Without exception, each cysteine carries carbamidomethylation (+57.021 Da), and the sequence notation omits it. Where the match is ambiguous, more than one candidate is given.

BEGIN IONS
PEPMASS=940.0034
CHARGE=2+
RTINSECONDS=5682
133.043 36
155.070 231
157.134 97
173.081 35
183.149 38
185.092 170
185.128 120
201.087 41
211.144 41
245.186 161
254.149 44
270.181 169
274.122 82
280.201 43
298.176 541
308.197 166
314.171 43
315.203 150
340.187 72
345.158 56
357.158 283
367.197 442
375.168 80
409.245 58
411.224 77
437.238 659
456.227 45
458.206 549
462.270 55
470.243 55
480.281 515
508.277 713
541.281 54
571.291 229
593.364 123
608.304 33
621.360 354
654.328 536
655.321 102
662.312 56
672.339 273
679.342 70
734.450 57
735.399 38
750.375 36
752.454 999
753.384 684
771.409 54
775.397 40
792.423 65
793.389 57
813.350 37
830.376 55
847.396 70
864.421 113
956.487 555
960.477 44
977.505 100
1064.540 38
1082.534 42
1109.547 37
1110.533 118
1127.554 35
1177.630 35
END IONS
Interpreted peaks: 245.19 y2 | 752.45 y7 | 185.09 b2 | 298.18 b3 | 458.21 b4 | 571.29 b5 | 672.34 b6 | 771.41 b7 | 956.49 b9 | 1127.55 b11 | 734.45 y7-H2O | 654.33 b6-H2O | 1109.55 b11-H2O | 1110.53 b11-NH3 | 270.18 a3 | 157.13 internal AL-CO | 183.15 internal PL-CO | 185.13 internal AL | 201.09 internal EA | 211.14 internal PL | 274.12 internal LC | 308.20 internal PPL | 314.17 internal LEA | 340.19 internal PLE | 345.16 internal ALC | 357.16 internal CLT-H2O | 375.17 internal CLT | 411.22 internal PLEA | 437.24 internal PPLE | 508.28 internal PPLEA | 621.36 internal PPLEAL | 133.04 imm(C(cam))
Putative IDs:
#1 (+42.01)-AALCLTVNAGNPPLEALL, 99%
Modified residues: acetylation on the N-terminus; Chemical formula: C83H139N21O26S; Explained intensity: 68%; Cleavages seen: 9 of 17; Protein: Bifunctional glutamate/proline--tRNA ligase (Eprs1, Q8CGC7); Protein positions: 2-19; Species: Mus musculus

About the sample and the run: The material is from Mus musculus. The sample: extract: 80% acetonitrile supernatant, HLB solid phase extraction, reduced and alkylated peptides. Digestion enzyme: none used. MS instrument: Q Exactive.